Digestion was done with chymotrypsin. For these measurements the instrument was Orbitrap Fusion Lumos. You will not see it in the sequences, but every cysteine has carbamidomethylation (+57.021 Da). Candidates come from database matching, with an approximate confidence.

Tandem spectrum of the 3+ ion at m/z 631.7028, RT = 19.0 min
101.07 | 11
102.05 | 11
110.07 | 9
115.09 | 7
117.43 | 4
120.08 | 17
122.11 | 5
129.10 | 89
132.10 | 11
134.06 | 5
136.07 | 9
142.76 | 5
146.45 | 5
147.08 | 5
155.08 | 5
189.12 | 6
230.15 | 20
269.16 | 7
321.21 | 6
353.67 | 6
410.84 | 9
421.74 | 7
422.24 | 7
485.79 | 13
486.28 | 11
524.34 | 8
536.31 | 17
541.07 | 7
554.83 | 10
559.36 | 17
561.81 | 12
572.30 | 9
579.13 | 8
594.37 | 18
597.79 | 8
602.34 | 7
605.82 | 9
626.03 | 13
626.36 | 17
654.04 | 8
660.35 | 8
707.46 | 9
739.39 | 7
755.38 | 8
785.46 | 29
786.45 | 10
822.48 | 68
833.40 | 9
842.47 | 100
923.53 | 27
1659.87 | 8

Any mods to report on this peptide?
No, none to report.

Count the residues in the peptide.
Residue count: 18.

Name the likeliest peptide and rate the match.
RPVAVALDTKGPEIRTGL
Assignment confidence: 0.99

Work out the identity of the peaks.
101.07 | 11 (?)
102.05 | 11 (immonium E)
110.07 | 9 (?)
115.09 | 7 (?)
117.43 | 4 (?)
120.08 | 17 (?)
122.11 | 5 (?)
129.10 | 89 (?)
132.10 | 11 (y1)
134.06 | 5 (?)
136.07 | 9 (?)
142.76 | 5 (?)
146.45 | 5 (?)
147.08 | 5 (?)
155.08 | 5 (internal GP)
189.12 | 6 (y2)
230.15 | 20 (internal TK)
269.16 | 7 (?)
321.21 | 6 (?)
353.67 | 6 (?)
410.84 | 9 (?)
421.74 | 7 (y8²⁺)
422.24 | 7 (y8²⁺ M+1)
485.79 | 13 (y9²⁺)
486.28 | 11 (?)
524.34 | 8 (?)
536.31 | 17 (y10²⁺)
541.07 | 7 (?)
554.83 | 10 (b11²⁺)
559.36 | 17 (y5)
561.81 | 12 (?)
572.30 | 9 (?)
579.13 | 8 (?)
594.37 | 18 (b6)
597.79 | 8 (?)
602.34 | 7 (?)
605.82 | 9 (?)
626.03 | 13 (parent-NH3³⁺)
626.36 | 17 (?)
654.04 | 8 (?)
660.35 | 8 (?)
707.46 | 9 (b7)
739.39 | 7 (?)
755.38 | 8 (?)
785.46 | 29 (y7)
786.45 | 10 (?)
822.48 | 68 (b8)
833.40 | 9 (?)
842.47 | 100 (y8)
923.53 | 27 (b9)
1659.87 | 8 (?)

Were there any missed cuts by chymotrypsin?
Yes; the enzyme missed 1, after L7.

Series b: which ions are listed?
b6, b7, b8, b9 and b11.

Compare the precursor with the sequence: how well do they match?
Using the theoretical m/z of 631.7021, one obtains an error of +1.2 ppm.